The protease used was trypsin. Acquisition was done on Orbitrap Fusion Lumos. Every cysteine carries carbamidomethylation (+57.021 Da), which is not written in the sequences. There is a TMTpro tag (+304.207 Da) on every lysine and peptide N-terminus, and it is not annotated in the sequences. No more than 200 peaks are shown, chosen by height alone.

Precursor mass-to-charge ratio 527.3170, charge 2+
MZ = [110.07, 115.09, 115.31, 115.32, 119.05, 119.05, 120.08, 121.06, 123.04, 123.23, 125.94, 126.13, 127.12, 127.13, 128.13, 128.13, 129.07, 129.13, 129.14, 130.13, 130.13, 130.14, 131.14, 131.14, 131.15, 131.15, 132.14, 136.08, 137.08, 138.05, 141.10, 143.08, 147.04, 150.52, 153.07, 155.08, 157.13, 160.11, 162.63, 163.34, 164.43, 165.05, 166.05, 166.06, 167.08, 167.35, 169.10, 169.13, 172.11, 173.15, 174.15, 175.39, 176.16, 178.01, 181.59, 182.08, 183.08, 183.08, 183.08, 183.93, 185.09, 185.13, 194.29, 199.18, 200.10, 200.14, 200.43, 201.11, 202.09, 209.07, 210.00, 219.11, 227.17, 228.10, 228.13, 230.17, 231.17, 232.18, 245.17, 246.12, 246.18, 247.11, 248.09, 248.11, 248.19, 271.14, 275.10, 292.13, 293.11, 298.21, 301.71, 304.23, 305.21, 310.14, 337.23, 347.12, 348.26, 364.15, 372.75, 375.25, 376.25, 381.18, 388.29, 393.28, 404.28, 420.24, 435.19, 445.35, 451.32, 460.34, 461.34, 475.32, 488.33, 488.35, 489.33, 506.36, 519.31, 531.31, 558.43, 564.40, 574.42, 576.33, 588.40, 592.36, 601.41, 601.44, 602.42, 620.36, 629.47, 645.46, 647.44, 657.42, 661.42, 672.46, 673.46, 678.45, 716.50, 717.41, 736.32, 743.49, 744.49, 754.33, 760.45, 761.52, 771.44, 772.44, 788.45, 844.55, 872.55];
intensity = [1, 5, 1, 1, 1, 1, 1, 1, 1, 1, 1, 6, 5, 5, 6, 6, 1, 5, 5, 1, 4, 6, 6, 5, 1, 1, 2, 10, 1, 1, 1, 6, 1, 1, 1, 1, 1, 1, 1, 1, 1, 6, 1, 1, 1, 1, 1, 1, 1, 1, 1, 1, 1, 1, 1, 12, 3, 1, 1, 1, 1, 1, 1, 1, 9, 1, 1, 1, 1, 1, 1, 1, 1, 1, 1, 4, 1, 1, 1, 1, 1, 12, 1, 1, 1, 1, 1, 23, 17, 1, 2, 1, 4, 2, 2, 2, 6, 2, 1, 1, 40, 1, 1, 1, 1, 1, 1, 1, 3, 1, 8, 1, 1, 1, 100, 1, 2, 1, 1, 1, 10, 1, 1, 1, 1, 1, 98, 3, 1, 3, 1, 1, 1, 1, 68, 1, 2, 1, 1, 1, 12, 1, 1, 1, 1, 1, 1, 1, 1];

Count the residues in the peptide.
7 residues long.

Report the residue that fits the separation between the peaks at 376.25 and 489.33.
The spacing of 113.08 matches leucine or isoleucine (L/I), whose residue mass is 113.08.

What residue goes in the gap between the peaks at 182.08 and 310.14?
The interval measures 128.06 and matches glutamine (Q), residue mass 128.06.

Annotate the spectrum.
182.08 y1 +Y
310.14 y2 +Q
381.18 y3 +A
376.25 b1 +A
489.33 b2 +L
602.42 b3 +I
673.46 b4 +A
744.49 b5 +A
872.55 b6 +Q
292.13 y2-H2O
293.11 y2-NH3
364.15 y3-NH3
435.19 y4-NH3
348.26 a1
461.34 a2
574.42 a3
645.46 a4
716.50 a5
844.55 a6
115.09 internal-AA-CO
143.08 internal-AA
157.13 internal-IA-CO
172.11 internal-AQ-CO
185.13 internal-IA
199.18 internal-LI-CO
200.10 internal-AQ
227.17 internal-LI
271.14 internal-AAQ
298.21 internal-LIA
136.08 imm. Y
305.21 intact tag
126.13 reporter ion
127.12 reporter ion
127.13 reporter ion
128.13 reporter ion
128.13 reporter ion
129.13 reporter ion
129.14 reporter ion
130.13 reporter ion
130.13 reporter ion
130.14 reporter ion
131.14 reporter ion
131.14 reporter ion
131.15 reporter ion
131.15 reporter ion
132.14 reporter ion
137.08 imm. Y 13C
183.08 y1 13C
201.11 internal-AQ 13C

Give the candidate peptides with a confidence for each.
ALIAAQY, 0.99

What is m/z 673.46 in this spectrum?
m/z 673.46 is assigned as b4, that is, the first 4 residues (ALIA), charge 1+.

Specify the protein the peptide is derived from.
Elongation factor 1-gamma (Eef1g, Q9D8N0), residues 18 to 24.

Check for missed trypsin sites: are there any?
The peptide contains none.